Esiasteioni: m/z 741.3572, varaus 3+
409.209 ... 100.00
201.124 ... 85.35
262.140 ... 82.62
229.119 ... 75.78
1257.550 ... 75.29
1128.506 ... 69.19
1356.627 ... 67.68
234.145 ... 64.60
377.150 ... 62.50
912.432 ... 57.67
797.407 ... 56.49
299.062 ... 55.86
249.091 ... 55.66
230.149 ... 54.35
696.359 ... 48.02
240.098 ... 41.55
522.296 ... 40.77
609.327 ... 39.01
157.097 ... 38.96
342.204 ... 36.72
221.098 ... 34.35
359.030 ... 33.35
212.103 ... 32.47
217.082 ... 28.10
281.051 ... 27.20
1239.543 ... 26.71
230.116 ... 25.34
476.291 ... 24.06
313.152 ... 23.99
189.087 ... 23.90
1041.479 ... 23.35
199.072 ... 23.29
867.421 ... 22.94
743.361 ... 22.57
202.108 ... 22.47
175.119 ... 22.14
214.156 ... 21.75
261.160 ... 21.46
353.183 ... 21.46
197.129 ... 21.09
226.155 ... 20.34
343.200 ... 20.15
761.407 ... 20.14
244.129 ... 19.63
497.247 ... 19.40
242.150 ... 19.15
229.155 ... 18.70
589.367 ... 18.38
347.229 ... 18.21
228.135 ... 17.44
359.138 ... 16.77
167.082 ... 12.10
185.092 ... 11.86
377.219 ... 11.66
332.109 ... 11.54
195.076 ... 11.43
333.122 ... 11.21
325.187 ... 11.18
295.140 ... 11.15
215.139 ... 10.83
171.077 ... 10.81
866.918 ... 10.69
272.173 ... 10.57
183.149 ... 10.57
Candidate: M[Oxidation]TQLFTKVESEDTSSLFDK, 99%
Modified residues: oxidation on M1
Molecular formula: C96H152N22O36S
Calculated mass: 2221.0460 Da
Precursor error: +1.7 ppm
Intensity explained: 69%
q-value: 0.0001
Order not shown by the fragments: M1-T2, F5-K7, D18-K19
Peak identities:
m/z 409.209: y3
m/z 201.124: internal-SL
m/z 262.140: y2
m/z 229.119: internal-VE
m/z 1257.550: y11
m/z 1128.506: y10
m/z 1356.627: y12
m/z 377.150: b3
m/z 912.432: y8
m/z 797.407: y7
m/z 249.091: b2
m/z 230.149: internal-TK
m/z 696.359: y6
m/z 522.296: y4
m/z 609.327: y5
m/z 221.098: a2
m/z 212.103: internal-TQ-H2O
m/z 217.082: internal-ES
m/z 1239.543: y11-H2O
m/z 230.116: internal-TQ
m/z 476.291: internal-FTKV
m/z 313.152: b3-CH4SO
m/z 189.087: internal-TS
m/z 1041.479: y9
m/z 199.072: internal-ES-H2O
m/z 214.156: internal-QL-CO
m/z 261.160: internal-LF
m/z 343.200: internal-TQL
m/z 244.129: y2-H2O
m/z 242.150: internal-QL
m/z 359.138: b3-H2O
m/z 185.092: b2-CH4SO
m/z 377.219: internal-FTK
m/z 332.109: internal-SED
m/z 325.187: internal-TQL-H2O
m/z 171.077: internal-TS-H2O
m/z 866.918: y15 2+

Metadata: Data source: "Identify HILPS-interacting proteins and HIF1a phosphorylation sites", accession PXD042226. The material is from Homo sapiens. Conditions of this sample: material: in vitro kinase reaction (recombinant GST-HIF1a); treatment: kinase: PLK1 K82R (kinase-dead control). The digesting enzyme was trypsin. Fragmentation by HCD; spectra measured on Q Exactive.